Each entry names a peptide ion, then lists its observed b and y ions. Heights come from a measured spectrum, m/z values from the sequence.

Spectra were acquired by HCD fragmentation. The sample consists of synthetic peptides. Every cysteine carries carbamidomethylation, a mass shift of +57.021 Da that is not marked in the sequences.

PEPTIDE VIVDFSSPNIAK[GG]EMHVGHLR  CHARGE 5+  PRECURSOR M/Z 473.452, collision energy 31
646.338; 999 <y10^2>
539.288; 869 <y13^3>
482.283; 539 <y4>
213.160; 470 <b2>
702.880; 430 <y11^2>
610.819; 390 <y9^2>
759.902; 360 <y12^2>
808.428; 350 <y13^2>
581.352; 340 <y5>
718.411; 230 <y6>
427.255; 200 <b4>
489.751; 160 <y8^2>
568.298; 150 <y14^3>
849.451; 140 <y7>
359.709; 130 <y6^2>
978.494; 130 <y8>
175.119; 120 <y1>
895.460; 110 <y15^2>
425.229; 90 <y7^2>
288.203; 80 <y2>
574.324; 70 <b5>
468.922; 60 <y11^3>
851.944; 60 <y14^2>
291.180; 40 <y5^2>
312.228; 40 <b3>
1291.669; 40 <y10>
730.377; 30 <b19^3>
1220.632; 30 <y9>
213.135; 20 <y3^2>
407.549; 20 <y9^3>
506.937; 20 <y12^3>
597.309; 20 <y15^3>
661.356; 20 <b6>
241.645; 10 <y4^2>
283.822; 10 <y7^3>

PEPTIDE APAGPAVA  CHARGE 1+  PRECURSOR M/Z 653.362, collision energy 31
564.314; 999 <b7>
357.213; 649 <y4>
297.156; 529 <b4>
169.097; 460 <b2>
465.246; 460 <b6>
582.325; 400 <y7>
394.208; 380 <b5>
414.235; 280 <y5>
240.134; 130 <b3>
189.123; 120 <y2>

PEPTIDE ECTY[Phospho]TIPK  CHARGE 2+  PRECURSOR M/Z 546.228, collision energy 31
244.166; 999 <y2>
802.375; 330 <y6>
701.327; 180 <y5>
147.113; 120 <y1>
357.250; 80 <y3>
401.691; 80 <y6^2>
458.297; 80 <y4>
481.706; 70 <y7^2>
290.081; 50 <b2>
962.405; 10 <y7>

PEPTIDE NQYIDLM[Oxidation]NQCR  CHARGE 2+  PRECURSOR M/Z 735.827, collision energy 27
243.109; 999 <b2>
952.398; 849 <y7>
406.172; 729 <b3>
1228.545; 599 <y9>
1065.482; 559 <y8>
724.286; 250 <y5>
837.371; 240 <y6>
577.251; 190 <y4>
335.150; 100 <y2>
519.256; 90 <b4>
175.119; 60 <y1>
463.208; 60 <y3>
614.776; 60 <y9^2>
634.283; 50 <b5>
533.244; 30 <y8^2>
476.702; 20 <y7^2>
678.805; 20 <y10^2>
747.367; 20 <b6>
894.403; 20 <b7>

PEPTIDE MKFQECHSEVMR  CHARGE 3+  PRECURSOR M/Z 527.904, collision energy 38
621.302; 999 <y5>
758.361; 490 <y6>
1047.435; 480 <y8>
175.119; 470 <y1>
661.784; 390 <y10^2>
918.392; 380 <y7>
405.228; 280 <y3>
534.270; 280 <y4>
379.684; 240 <y6^2>
459.700; 190 <y7^2>
1048.434; 190 <b8>
260.143; 150 <b2>
306.159; 150 <y2>
407.211; 110 <b3>
524.221; 110 <y8^2>
725.832; 100 <y11^2>
588.250; 90 <y9^2>
1175.493; 90 <y9>
535.270; 70 <b4>
524.721; 60 <b8^2>
1322.562; 40 <y10>
589.242; 20 <b9^2>
203.118; 10 <y3^2>
268.138; 10 <b4^2>
664.312; 10 <b5>
1177.476; 10 <b9>

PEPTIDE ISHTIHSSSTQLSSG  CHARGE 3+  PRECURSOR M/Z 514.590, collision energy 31
590.291; 999 <b11^2>
163.071; 759 <y2>
526.262; 280 <b10^2>
646.833; 240 <b12^2>
250.103; 160 <y3>
201.123; 120 <b2>
475.738; 100 <b9^2>
439.230; 80 <b4>
690.349; 80 <b13^2>
338.182; 70 <b3>
345.190; 70 <b6^2>
432.222; 70 <b8^2>
689.373; 70 <b6>
1179.575; 70 <b11>
552.314; 40 <b5>
1051.517; 40 <b10>
950.469; 30 <b9>
388.706; 20 <b7^2>
776.405; 20 <b7>
863.437; 20 <b8>

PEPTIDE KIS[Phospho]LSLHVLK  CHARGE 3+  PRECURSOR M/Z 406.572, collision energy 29
147.113; 999 <y1>
496.324; 982 <y4>
248.666; 728 <y4^2>
430.225; 677 <b7^2>
260.197; 508 <y2>
359.265; 390 <y3>
696.440; 322 <y6>
609.408; 220 <y5>
242.186; 203 <b2>
348.724; 152 <y6^2>
305.208; 102 <y5^2>
479.760; 102 <b8^2>
609.301; 102 <b5>
859.444; 85 <b7>
545.307; 68 <y9^2>

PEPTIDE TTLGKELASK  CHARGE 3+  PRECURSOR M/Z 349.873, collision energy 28
732.425; 999 <y7>
234.145; 579 <y2>
547.309; 529 <y5>
366.716; 509 <y7^2>
305.182; 490 <y3>
423.258; 470 <y8^2>
147.113; 440 <y1>
418.266; 360 <y4>
203.103; 350 <b2>
675.404; 160 <y6>
338.205; 150 <y6^2>
473.782; 140 <y9^2>
501.303; 30 <b5>
630.346; 30 <b6>
845.509; 20 <y8>

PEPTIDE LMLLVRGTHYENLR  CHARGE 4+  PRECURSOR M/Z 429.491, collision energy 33
679.370; 999 <y11^2>
735.912; 490 <y12^2>
694.352; 470 <y5>
622.828; 430 <y10^2>
490.944; 410 <y12^3>
531.289; 330 <y4>
175.119; 160 <y1>
402.246; 160 <y3>
534.624; 150 <y13^3>
245.132; 140 <b2>
453.249; 90 <y11^3>
416.209; 70 <y6^2>
989.480; 60 <y8>
573.294; 50 <y9^2>
288.203; 30 <y2>
831.411; 30 <y6>
347.680; 20 <y5^2>
657.355; 20 <b11^2>
358.216; 10 <b3>
415.555; 10 <y10^3>
714.377; 10 <b12^2>

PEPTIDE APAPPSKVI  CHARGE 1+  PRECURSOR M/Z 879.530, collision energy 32
640.403; 999 <y6>
649.367; 110 <b7>
169.097; 100 <b2>
337.187; 90 <b4>
748.435; 80 <b8>
543.350; 60 <y5>
711.440; 60 <y7>
521.272; 50 <b6>
240.134; 40 <b3>

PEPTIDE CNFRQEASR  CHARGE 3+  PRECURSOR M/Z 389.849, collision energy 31
447.233; 999 <y7^2>
504.254; 909 <y8^2>
333.188; 410 <y3>
373.699; 300 <y6^2>
175.119; 280 <y1>
262.151; 260 <y2>
590.289; 250 <y5>
462.231; 210 <y4>
275.081; 70 <b2>
578.250; 50 <b4>
289.629; 30 <b4^2>

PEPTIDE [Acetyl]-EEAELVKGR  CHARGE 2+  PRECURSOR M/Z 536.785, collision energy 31
572.388; 999 <y5>
459.304; 869 <y4>
701.430; 869 <y6>
451.259; 829 <y8^2>
301.103; 809 <b2>
772.468; 749 <y7>
372.140; 669 <b3>
386.737; 659 <y7^2>
360.235; 639 <y3>
501.183; 549 <b4>
901.510; 390 <y8>
232.140; 370 <y2>
351.219; 210 <y6^2>
614.267; 140 <b5>
286.698; 110 <y5^2>
175.119; 100 <y1>
713.335; 20 <b6>

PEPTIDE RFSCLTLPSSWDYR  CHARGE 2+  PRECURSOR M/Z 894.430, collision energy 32
338.182; 999 <y2>
1450.678; 300 <b12>
175.119; 100 <y1>
878.455; 100 <b7>
910.405; 70 <y7>
765.371; 30 <b6>
1124.537; 30 <y9>
1023.489; 20 <y8>
1149.572; 20 <b10>
453.209; 10 <y3>
664.324; 10 <b5>
1062.540; 10 <b9>
1631.752; 10 <y13>

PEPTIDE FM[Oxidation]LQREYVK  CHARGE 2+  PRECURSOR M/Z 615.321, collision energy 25
1083.529; 999 <b8>
147.113; 809 <y1>
984.461; 529 <b7>
935.531; 340 <y7>
246.181; 330 <y2>
492.734; 330 <b7^2>
295.111; 270 <b2>
821.397; 270 <b6>
542.268; 260 <b8^2>
409.245; 220 <y3>
541.787; 150 <y8^2>
822.447; 130 <y6>
694.388; 120 <y5>
411.202; 100 <b6^2>
408.195; 80 <b3>
538.287; 50 <y4>
692.355; 40 <b5>